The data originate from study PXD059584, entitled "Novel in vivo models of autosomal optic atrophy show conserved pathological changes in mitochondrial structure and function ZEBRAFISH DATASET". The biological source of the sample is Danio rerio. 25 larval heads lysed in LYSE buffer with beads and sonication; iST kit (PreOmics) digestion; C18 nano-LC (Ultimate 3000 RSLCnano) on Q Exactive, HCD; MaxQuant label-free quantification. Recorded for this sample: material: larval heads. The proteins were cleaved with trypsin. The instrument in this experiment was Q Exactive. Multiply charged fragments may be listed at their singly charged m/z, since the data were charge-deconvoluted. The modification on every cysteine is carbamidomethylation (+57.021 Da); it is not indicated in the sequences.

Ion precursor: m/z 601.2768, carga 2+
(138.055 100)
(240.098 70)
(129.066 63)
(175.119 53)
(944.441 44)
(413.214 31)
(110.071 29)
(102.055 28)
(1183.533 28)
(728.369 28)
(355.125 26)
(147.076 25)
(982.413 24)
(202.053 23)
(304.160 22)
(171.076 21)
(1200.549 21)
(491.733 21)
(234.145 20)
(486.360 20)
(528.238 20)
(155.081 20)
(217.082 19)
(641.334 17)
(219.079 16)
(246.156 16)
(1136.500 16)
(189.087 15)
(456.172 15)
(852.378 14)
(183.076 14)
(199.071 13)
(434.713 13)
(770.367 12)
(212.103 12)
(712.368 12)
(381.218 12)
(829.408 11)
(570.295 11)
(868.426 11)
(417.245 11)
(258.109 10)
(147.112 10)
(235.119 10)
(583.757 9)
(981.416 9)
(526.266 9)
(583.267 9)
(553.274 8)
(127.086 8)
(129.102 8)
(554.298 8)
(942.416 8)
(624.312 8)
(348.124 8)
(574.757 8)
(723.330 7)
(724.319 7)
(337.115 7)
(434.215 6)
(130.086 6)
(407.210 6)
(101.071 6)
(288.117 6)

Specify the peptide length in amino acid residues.
The peptide has 10 residues.

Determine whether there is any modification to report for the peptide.
No, none to report.

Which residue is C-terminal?
That is arginine (R).

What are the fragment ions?
101.071: Imm-Q | 102.055: a1 | 110.071: Imm-H | 175.119: y1 | 240.098: b2-H2O | 258.109: b2 | 304.160: y2 | 355.125: b3-H2O | 417.245: y3 | 456.172: b4-H2O | 528.238: y9-NH3^2 | 554.298: y4 | 624.312: y5-NH3 | 641.334: y5 | 728.369: y6 | 829.408: y7 | 944.441: y8

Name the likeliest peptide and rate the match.
1. EQDTSSHLER [0.99]